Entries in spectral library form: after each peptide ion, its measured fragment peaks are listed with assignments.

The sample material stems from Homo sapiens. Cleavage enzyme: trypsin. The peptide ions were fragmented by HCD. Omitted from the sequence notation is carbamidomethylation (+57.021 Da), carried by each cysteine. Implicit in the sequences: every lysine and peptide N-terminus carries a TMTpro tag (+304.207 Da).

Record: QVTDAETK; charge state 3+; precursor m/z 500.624
140.07=3.19
141.07=1.87
155.08=1.07
159.08=9.34 (int DA-CO)
167.08=1.72
168.07=1.01
171.08=1.80
173.09=4.03 (int AE-CO)
183.11=3.20 (int VT-H2O)
184.06=1.46
185.09=4.03
187.07=5.18 (int DA)
189.09=1.44 (int TD-CO)
194.65=2.41
199.07=2.33 (int TD-H2O)
201.09=6.37 (int AE)
201.12=1.37 (int VT)
203.14=4.31
213.09=3.45
217.08=12.62 (int TD)
217.14=5.72
226.16=2.12 (y1(2+))
227.76=1.02
230.17=4.56
232.18=1.65
233.18=2.77
242.11=1.98
244.16=4.32
266.67=2.93
267.68=3.49 (y2-H2O(2+))
270.11=1.25 (int TDA-H2O)
276.69=4.58 (y2(2+))
288.12=3.12 (int TDA)
294.20=1.86
298.14=3.02 (int VTD-H2O)
299.68=3.37
305.22=10.90 (whole tag)
308.19=14.84
308.69=2.11
309.20=2.60
316.11=1.36 (int DAE)
316.15=1.55 (int VTD)
317.20=9.57
322.24=4.51
323.20=7.33
329.71=1.32
358.72=1.01
365.71=3.93
367.72=1.67 (y4-H2O(2+))
374.71=1.68
388.29=3.27
405.28=8.47 (a1)
410.23=1.30
432.27=2.61
433.27=100.00 (b1)
450.32=1.33
451.32=52.54 (y1)
491.32=1.98
504.35=8.90 (a2)
515.32=2.35 (b2-NH3)
531.34=1.20
532.34=44.75 (b2)
534.36=3.44 (y2-H2O)
551.36=1.65
552.37=52.20 (y2)
562.35=3.23
589.36=1.60
605.40=1.45 (a3)
615.38=4.73 (b3-H2O)
633.39=11.44 (b3)
645.39=4.47
663.40=13.07 (y3-H2O)
676.43=1.25
681.41=12.71 (y3)
704.39=1.22
716.42=1.12
730.40=2.53 (b4-H2O)
731.39=1.63 (b4-NH3)
734.44=4.33 (y4-H2O)
747.41=1.24
748.42=61.43 (b4)
752.45=3.52 (y4)
791.46=2.26 (a5)
819.45=13.76 (b5)
849.46=2.99 (y5-H2O)
867.47=2.99 (y5)
948.50=3.74 (b6)
950.51=1.36 (y6-H2O)
Confidence in the match: very strong

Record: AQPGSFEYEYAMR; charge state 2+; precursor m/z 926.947
110.07=5.37
112.09=4.79 (immonium R-NH3)
116.07=4.27
120.08=7.89 (immonium F)
136.08=24.00 (immonium Y)
149.96=4.57
158.09=12.29 (y1-NH3)
174.07=3.11
175.12=49.68 (y1)
188.53=3.46
188.64=3.44
207.11=3.12 (int SF-CO)
224.10=3.18 (int PGS-H2O)
227.75=13.09
230.17=16.60
233.18=8.45
235.11=4.54 (int SF)
242.11=5.23 (int PGS)
248.19=4.03
265.12=3.31 (int EY-CO)
277.12=5.94 (int FE)
289.13=10.84 (y2-NH3)
293.11=10.50 (int EY)
305.22=22.42 (whole tag)
306.16=6.48 (y2)
329.70=3.92
335.14=3.08
343.18=3.25
348.26=29.39 (a1)
360.17=6.36 (y3-NH3)
361.19=3.52
363.20=12.06
364.15=5.93 (int SFE)
376.25=73.68 (b1)
377.20=9.48 (y3)
392.25=3.47
393.28=6.64
437.74=6.70
451.32=10.41
454.21=3.36
472.22=3.81
476.32=22.69 (a2)
482.20=6.57
490.23=3.06
500.21=9.00
504.31=80.81 (b2)
511.27=7.70
518.22=19.04 (int PGSFE)
523.23=4.61 (y4-NH3)
540.26=47.75 (y4)
605.40=3.42
629.25=6.52
653.29=3.96
658.38=5.22 (b4)
663.28=3.60
669.30=9.64 (y5)
681.29=8.82 (int PGSFEY)
727.40=3.67 (b5-H2O)
745.41=11.52 (b5)
792.32=6.62
793.31=7.22
794.31=13.84
810.33=13.54
832.36=43.65 (y6)
892.49=5.60 (b6)
918.44=3.37 (p-NH3(2+))
920.37=3.31
952.51=3.17
955.39=3.41
961.41=7.97 (y7)
973.39=4.87
1021.53=16.85 (b7)
1044.43=10.68
1108.48=8.36 (y8)
1184.59=5.91 (b8)
1195.51=7.02 (y9)
1252.53=15.17 (y10)
1313.63=5.71 (b9)
1331.58=4.10 (y11-H2O)
1332.56=8.14 (y11-NH3)
1349.58=100.00 (y11)
1459.64=5.87
1460.61=16.16 (y12-NH3)
1476.72=3.33
1477.64=15.41 (y12)
1548.69=11.80
1620.72=6.54
1623.71=11.97
1673.73=3.31
1674.73=13.05
1675.73=15.55
1678.75=8.59
1679.73=13.37
1690.74=16.15
1691.74=58.84
1692.75=80.27
1695.76=54.25
1696.76=71.14
1720.75=3.44
1724.77=4.02
Confidence in the match: very strong

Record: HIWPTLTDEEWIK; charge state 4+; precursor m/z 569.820
110.07=5.11 (immonium H)
120.08=12.68
136.08=6.17
155.08=4.08
159.09=100.00 (immonium W)
169.08=1.68
170.06=5.09
171.11=4.83 (int PT-CO)
175.12=3.05
181.10=7.32 (int PT-H2O)
183.15=4.31
187.09=7.28
187.14=1.60 (int TL-CO)
194.08=2.35
197.13=2.00 (int TL-H2O)
199.07=1.81 (int TD-H2O)
199.11=9.66 (int PT)
211.14=1.90
215.14=1.91 (int TL)
217.08=4.54 (int TD)
226.12=1.86
227.10=6.83
227.75=2.82
230.17=2.93
241.08=2.96 (int EE-H2O)
245.08=2.50 (int DE)
255.15=1.62
256.13=2.42
259.09=4.75 (int EE)
263.14=5.19
272.18=5.44
278.18=1.89 (b2(2+))
282.71=2.91 (y2(2+))
284.20=3.29
294.18=4.85 (int PTL-H2O)
305.22=5.04 (whole tag)
312.19=2.39 (int PTL)
323.23=2.65
346.12=1.77 (int TDE)
355.22=1.77
356.15=6.70
357.23=3.85
367.23=3.16 (y3-NH3(2+))
371.22=13.75 (b3(2+))
374.12=2.16 (int DEE)
385.19=1.47 (int WPT)
388.29=1.91
395.23=3.70
413.24=1.93 (int PTLT)
414.28=4.68 (a1)
418.30=1.74
419.75=9.32 (b4(2+))
442.27=24.84 (b1)
450.32=4.92
451.32=80.86 (y1)
461.27=16.71 (b5-H2O(2+))
470.27=9.44 (b5(2+))
475.17=1.71 (int TDEE)
490.28=5.01
510.25=3.77
513.32=1.86
517.81=5.26 (b6-H2O(2+))
526.81=3.74 (b6(2+))
527.36=4.63 (a2)
528.27=11.29 (int PTLTD)
537.30=2.64
555.36=39.04 (b2)
563.40=1.79
564.40=32.57 (y2)
577.34=2.42 (b7(2+))
580.36=3.39
618.37=3.69
625.84=3.63 (b8-H2O(2+))
634.85=13.42 (b8(2+))
653.89=4.26
657.31=2.67 (int PTLTDE)
663.35=2.40
690.39=3.34
697.45=2.59
699.37=5.73 (b9(2+))
713.44=9.37 (a3)
714.35=1.85
740.44=2.00
741.44=49.00 (b3)
741.90=1.82
743.43=4.15
745.41=1.89
750.48=5.10 (y3)
756.92=2.61
763.41=3.09
763.89=1.73 (b10(2+))
768.34=1.75
774.43=3.12
776.91=6.95
786.35=2.31
792.44=1.60
805.45=2.46
921.53=2.02 (b5-H2O)
939.54=2.87 (b5)
1052.63=2.68 (b6)
Confidence in the match: very strong

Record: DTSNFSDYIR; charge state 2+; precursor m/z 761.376
110.07=5.70
112.09=4.81 (immonium R-NH3)
115.09=2.32
116.07=5.36
120.08=20.04 (immonium F)
122.50=3.65
122.61=2.08
136.08=28.44 (immonium Y)
151.29=3.01
151.40=1.90
151.63=2.31
151.74=2.46
151.85=2.80
151.96=2.21
156.11=2.97
158.09=7.55 (y1-NH3)
175.12=68.90 (y1)
230.17=8.47
232.18=2.28
233.18=3.88
249.16=8.19 (int YI-CO)
271.18=8.84 (y2-NH3)
277.15=3.44 (int YI)
279.10=1.95 (int DY)
288.20=6.81 (y2)
303.13=2.05 (int TSN)
305.22=6.87 (whole tag)
332.12=1.97 (int FSD-H2O)
348.26=2.37
350.13=2.91 (int FSD)
352.68=2.22
366.13=3.11 (int SDY)
376.29=2.47
404.28=2.82
406.26=5.37
416.23=1.94
420.24=19.27 (b1)
434.24=5.98 (y3-NH3)
435.22=2.17
451.27=100.00 (y3)
451.33=1.90
461.22=1.98
521.29=6.03 (b2)
534.32=7.24
548.28=2.10 (y4-H2O)
549.26=4.31 (y4-NH3)
566.29=6.83 (y4)
608.32=5.94 (b3)
619.41=2.78
647.41=6.70
653.32=5.55 (y5)
694.37=2.44 (a4)
716.43=1.91
722.36=26.44 (b4)
733.45=4.44
752.37=2.79 (p-H2O(2+))
752.87=2.87 (p-H2O(2+) 13C)
800.39=9.49 (y6)
841.43=3.98 (a5)
862.46=3.52
869.43=8.02 (b5)
897.41=6.01 (y7-NH3)
911.36=2.39
914.44=5.37 (y7)
916.37=2.65
956.46=4.24 (b6)
1001.46=7.88 (y8)
1053.48=2.86 (b7-H2O)
1054.47=4.39 (b7-NH3)
1058.49=5.74
1071.49=37.79 (b7)
1084.50=4.31 (y9-H2O)
1085.50=5.35 (y9-NH3)
1102.51=74.80 (y9)
1200.51=4.43
1206.55=3.45 (a8)
1217.54=6.49 (b8-NH3)
1234.55=6.90 (b8)
1274.56=2.33
1275.57=2.47
1289.57=3.42
1292.58=6.39
1317.59=2.19
1320.60=2.63
1322.61=2.91
1331.60=2.61
1342.59=5.55
1343.59=13.99
1346.60=8.48
1347.60=13.00
1348.60=14.03
1359.61=15.21
1360.61=42.29
1361.61=62.11
1364.62=51.61
1365.62=56.84
1366.63=60.30
1389.60=2.18
1390.60=3.87
1392.61=4.58
Confidence in the match: very strong